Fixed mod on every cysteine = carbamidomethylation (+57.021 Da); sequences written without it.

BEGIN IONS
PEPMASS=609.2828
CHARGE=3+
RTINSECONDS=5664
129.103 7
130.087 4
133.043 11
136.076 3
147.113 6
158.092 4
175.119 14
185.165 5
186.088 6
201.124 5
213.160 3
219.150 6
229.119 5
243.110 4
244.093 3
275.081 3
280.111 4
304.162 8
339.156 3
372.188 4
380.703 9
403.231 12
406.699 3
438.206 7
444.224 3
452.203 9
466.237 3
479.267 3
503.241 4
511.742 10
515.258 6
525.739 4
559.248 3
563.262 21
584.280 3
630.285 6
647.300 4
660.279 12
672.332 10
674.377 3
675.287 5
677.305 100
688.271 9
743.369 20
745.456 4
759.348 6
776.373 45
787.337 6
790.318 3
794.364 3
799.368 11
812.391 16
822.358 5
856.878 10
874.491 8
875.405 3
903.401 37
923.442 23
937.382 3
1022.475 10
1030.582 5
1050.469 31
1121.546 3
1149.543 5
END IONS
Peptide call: LDSRAEACFVNCVER - 99%
PTMs: only the fixed ones | Calculated monoisotopic mass: 1824.8247 Da | Precursor mass error: +1.0 ppm | Share of listed intensity explained: 70% | Bonds covered: 11 of 14 | Protein's organism: Mus musculus
Peak identities: 133.043 -> Imm-C(cam), 158.092 -> y1-NH3, 175.119 -> y1, 201.124 -> a2, 229.119 -> b2, 275.081 -> int. NC, 304.162 -> y2, 339.156 -> y5++, 372.188 -> b7++, 403.231 -> y3, 444.224 -> int. SRAE, 452.203 -> b8++, 525.739 -> b9++, 563.262 -> y4, 660.279 -> y5-NH3, 672.332 -> b6, 677.305 -> y5, 743.369 -> b7, 759.348 -> y6-NH3, 776.373 -> y6, 799.368 -> y13++, 856.878 -> y14++, 875.405 -> a8, 903.401 -> b8, 923.442 -> y7, 1022.475 -> a9, 1050.469 -> b9, 1121.546 -> a10, 1149.543 -> b10

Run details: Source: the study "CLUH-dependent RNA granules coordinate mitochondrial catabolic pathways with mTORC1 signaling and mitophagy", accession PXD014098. The specimen is from Mus musculus. The sample: material: primary hepatocytes; genotype: liver-specific Cluh knockout. The protease used was trypsin. The peptide ions were fragmented by HCD; the mass spectrometer was Q Exactive.